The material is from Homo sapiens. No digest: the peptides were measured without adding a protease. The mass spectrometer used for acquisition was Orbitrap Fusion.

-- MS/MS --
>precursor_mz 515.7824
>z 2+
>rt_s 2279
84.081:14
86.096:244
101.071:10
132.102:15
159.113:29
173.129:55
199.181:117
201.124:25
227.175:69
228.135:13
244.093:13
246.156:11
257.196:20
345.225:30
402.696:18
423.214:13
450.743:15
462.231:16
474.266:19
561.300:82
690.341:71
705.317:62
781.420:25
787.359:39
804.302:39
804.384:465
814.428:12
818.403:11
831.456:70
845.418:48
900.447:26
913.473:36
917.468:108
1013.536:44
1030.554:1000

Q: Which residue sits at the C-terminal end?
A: V, that is, valine.

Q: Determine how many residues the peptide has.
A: Peptide length = 9 residues.

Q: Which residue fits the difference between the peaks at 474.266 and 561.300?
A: The separation is 87.034, consistent with serine (S) at residue mass 87.032.

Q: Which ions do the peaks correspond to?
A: 86.096: L/I immonium, 199.181: a2, 227.175: b2, 228.135: int(LN), 244.093: int(NE), 345.225: y3, 402.696: y7²⁺, 474.266: y4, 561.300: y5, 690.341: y6, 787.359: y7-NH3, 804.384: y7, 900.447: y8-NH3, 913.473: b8, 917.468: y8, 1030.554: precursor

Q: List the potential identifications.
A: ILNESEARV (confidence 0.99)

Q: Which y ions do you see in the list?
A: y3, y4, y5, y6, y7 and y8.

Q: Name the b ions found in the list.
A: b2 and b8.

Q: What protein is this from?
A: Transcription factor IIIB 90 kDa subunit (BRF1, Q92994), residues 461 to 469.